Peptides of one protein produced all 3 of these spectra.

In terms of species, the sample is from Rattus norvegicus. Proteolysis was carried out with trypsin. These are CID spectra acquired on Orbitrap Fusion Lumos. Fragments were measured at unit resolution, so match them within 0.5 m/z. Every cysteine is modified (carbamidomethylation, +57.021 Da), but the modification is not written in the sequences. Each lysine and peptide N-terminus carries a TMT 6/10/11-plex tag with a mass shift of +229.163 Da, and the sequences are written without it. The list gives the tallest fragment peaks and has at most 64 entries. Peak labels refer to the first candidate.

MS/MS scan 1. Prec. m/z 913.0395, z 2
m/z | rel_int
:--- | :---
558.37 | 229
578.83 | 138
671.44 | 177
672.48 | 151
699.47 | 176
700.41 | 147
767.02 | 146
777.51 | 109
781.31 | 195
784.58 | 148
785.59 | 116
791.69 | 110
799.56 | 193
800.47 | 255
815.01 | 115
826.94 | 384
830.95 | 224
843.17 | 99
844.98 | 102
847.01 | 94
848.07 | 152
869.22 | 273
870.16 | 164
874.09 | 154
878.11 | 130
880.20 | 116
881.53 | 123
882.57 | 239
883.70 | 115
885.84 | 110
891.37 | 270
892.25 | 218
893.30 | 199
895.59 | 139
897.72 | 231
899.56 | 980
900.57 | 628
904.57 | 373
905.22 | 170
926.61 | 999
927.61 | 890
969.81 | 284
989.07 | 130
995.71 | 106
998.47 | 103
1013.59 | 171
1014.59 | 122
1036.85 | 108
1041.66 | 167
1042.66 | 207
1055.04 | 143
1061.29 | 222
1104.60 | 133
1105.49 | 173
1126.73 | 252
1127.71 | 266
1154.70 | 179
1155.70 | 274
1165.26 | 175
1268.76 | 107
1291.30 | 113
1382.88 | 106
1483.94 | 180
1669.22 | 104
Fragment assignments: 699.47 = y6+ | 926.61 = y9+ | 1041.66 = y10+ | 1154.70 = y11+ | 558.37 = b3+ | 671.44 = b4+ | 784.58 = b5+ | 899.56 = b6+ | 1013.59 = b8+ | 1126.73 = b9+ | 881.53 = b6-H2O+ | 882.57 = b6-NH3+ | 883.70 = b6-NH3+ isotope | 900.57 = b6+ isotope | 1014.59 = b8+ isotope
Peptide call: LTNILDGGLPNTVLR
Posterior probability: 99%

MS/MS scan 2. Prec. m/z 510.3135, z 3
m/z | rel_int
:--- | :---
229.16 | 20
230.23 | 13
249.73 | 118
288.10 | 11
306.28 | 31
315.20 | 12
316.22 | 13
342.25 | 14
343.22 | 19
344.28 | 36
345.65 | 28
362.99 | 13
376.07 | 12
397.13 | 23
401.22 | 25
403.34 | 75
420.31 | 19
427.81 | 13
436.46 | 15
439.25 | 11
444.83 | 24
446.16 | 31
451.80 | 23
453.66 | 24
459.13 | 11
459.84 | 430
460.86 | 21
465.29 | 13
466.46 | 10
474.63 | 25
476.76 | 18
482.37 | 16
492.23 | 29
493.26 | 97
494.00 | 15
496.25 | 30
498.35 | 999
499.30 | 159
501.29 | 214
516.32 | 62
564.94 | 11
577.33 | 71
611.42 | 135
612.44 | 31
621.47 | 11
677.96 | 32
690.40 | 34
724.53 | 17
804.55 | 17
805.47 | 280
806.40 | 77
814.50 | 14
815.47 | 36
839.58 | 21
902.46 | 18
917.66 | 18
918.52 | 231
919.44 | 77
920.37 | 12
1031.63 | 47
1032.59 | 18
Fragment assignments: 401.22 = y3+ | 498.35 = y4+ | 249.73 = y4++ | 611.42 = y5+ | 306.28 = y5++ | 724.53 = y6+ | 839.58 = y7+ | 577.33 = b3+ | 690.40 = b4+ | 805.47 = b5+ | 403.34 = b5++ | 918.52 = b6+ | 459.84 = b6++ | 1031.63 = b7+ | 516.32 = b7++ | 677.96 = b10++ | 499.30 = y4+ isotope | 806.40 = b5+ isotope | 919.44 = b6+ isotope | 1032.59 = b7+ isotope
Peptide call: EAFLDLLPLIR
Posterior probability: 99%

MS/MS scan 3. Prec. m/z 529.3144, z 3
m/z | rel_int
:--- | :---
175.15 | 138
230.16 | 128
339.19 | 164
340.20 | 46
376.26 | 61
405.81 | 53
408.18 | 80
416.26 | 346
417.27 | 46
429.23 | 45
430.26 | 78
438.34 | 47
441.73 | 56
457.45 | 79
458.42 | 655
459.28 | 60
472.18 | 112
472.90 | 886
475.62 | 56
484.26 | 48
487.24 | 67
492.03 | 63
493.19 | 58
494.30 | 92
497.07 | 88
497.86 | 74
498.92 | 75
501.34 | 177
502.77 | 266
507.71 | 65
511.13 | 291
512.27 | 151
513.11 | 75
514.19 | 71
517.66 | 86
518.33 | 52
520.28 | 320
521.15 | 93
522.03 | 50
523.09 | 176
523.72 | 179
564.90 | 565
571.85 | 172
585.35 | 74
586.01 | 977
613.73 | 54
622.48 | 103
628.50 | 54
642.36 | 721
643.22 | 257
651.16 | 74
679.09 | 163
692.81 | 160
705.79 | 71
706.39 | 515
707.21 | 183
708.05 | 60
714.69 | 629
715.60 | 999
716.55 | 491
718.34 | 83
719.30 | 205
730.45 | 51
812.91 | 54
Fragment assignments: 175.15 = y1+ | 416.26 = y3+ | 564.90 = y7++ | 622.48 = y8++ | 458.42 = b2+ | 472.90 = b4++ | 586.01 = b6++ | 706.39 = b8++ | 430.26 = a2+ | 642.36 = y5+ or b7++ | 523.72 = parent-H2O+++ | 417.27 = y3+ isotope | 459.28 = b2+ isotope
Peptide call: LDKEPEIQR
Posterior probability: 99%

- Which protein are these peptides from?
  Peroxisomal acyl-coenzyme A oxidase 2 (Acox2, P97562).

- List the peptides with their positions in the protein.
  LTNILDGGLPNTVLR (36-50), LDKEPEIQR (562-570), EAFLDLLPLIR (607-617).

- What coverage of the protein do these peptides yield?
  Covered residues: 35/681 (5%).